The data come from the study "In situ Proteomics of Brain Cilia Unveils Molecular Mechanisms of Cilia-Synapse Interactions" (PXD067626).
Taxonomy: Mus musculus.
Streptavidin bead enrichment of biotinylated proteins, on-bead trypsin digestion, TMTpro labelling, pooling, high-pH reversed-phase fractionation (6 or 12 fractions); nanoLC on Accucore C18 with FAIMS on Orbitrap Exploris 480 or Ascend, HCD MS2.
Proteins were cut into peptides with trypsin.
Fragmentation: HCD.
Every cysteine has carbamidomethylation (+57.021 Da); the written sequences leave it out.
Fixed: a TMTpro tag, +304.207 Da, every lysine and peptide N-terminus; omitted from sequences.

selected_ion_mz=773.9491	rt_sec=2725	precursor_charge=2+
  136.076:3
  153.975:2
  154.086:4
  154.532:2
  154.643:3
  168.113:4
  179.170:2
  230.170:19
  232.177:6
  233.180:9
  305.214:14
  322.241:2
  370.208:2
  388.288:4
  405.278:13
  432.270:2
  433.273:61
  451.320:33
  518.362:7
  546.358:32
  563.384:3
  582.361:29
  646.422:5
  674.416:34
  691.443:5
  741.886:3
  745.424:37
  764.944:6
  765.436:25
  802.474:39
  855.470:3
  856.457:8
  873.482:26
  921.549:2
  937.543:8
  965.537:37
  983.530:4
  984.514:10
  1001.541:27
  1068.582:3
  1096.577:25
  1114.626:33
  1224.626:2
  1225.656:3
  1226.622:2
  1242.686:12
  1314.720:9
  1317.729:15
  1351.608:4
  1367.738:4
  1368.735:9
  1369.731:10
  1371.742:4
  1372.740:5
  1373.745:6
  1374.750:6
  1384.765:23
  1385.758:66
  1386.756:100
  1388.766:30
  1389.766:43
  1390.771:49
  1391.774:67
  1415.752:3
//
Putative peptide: QIQQYMK
Confidence in the match: 99%
Not ruled out: none
Mods: only the fixed ones; Calculated mass: 1545.8834 Da; Error: +0.1 ppm; Matched intensity: 49%; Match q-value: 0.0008; Organism: Mus musculus; Stretches of unproven order: none
Peaks accounted for: 433.273 -> b_1; 802.474 -> b_4; 965.537 -> b_5; 745.424 -> y_3; 674.416 -> b_3; 451.320 -> y_1; 1114.626 -> y_6; 546.358 -> b_2; 582.361 -> y_2; 1001.541 -> y_5; 873.482 -> y_4; 765.436 -> prec-NH3++; 1096.577 -> b_6; 305.214 -> tag ion; 405.278 -> a_1; 984.514 -> y_5-NH3; 856.457 -> y_4-NH3; 937.543 -> a_5; 518.362 -> a_2; 764.944 -> prec-H2O++; 646.422 -> a_3; 1068.582 -> a_6; 855.470 -> y_4-H2O; 136.076 -> imm. Y; 370.208 -> int. IQQ